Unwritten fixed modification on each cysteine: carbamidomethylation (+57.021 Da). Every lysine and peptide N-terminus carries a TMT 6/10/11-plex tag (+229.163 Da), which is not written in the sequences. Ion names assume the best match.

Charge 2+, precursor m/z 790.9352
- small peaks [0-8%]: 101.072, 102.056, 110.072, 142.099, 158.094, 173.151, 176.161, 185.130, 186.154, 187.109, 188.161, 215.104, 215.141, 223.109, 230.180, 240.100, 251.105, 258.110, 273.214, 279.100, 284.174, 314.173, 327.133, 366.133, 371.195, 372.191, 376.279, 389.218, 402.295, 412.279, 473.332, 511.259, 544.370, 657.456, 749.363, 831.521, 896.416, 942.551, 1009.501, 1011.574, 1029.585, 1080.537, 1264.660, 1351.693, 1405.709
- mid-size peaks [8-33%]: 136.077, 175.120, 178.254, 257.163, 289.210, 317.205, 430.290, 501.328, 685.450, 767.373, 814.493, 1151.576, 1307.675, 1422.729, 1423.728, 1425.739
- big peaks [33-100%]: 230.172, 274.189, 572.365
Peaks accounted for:
mz,ion
175.120,y1
274.189,y2
389.218,y3
767.373,y6
896.416,y7
1009.501,y8
1080.537,y9
1151.576,y10
1264.660,y11
317.205,b1
430.290,b2
501.328,b3
572.365,b4
685.450,b5
814.493,b6
942.551,b7
1029.585,b8
1307.675,b10
158.094,y1-17
257.163,y2-17
372.191,y3-17
749.363,y6-18
412.279,b2-18
1011.574,b8-18
289.210,a1
402.295,a2
473.332,a3
544.370,a4
657.456,a5
185.130,internal LA
187.109,internal DV-28
215.104,internal DV
223.109,internal SY-28
240.100,internal EQ-18
251.105,internal SY
258.110,internal EQ
279.100,internal YD
314.173,internal AIE
366.133,internal SYD
371.195,internal IEQ
101.072,imm. Q
102.056,imm. E
136.077,imm. Y
230.172,cleaved tag
Leading candidate: SLAAIEQSYDVR
P(correct): 99%
PTMs: only the fixed ones
Bond coverage: 11 of 11
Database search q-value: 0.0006
Protein match: 2,3-bisphosphoglycerate-independent phosphoglycerate mutase (gpmI, B8FXW0)
Protein positions: 214-225
Cleavage: one end was not made by the enzyme

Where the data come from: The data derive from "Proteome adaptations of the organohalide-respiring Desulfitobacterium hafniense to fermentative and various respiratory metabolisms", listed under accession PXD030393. Material from Desulfitobacterium hafniense DCB-2 was analysed. Conditions of this sample: strain: DCB-2; material: cells; extract: OFF-Gel peptide fraction; fraction: 01. The digestion used trypsin. Spectra from Orbitrap Fusion Lumos, fragmentation method HCD.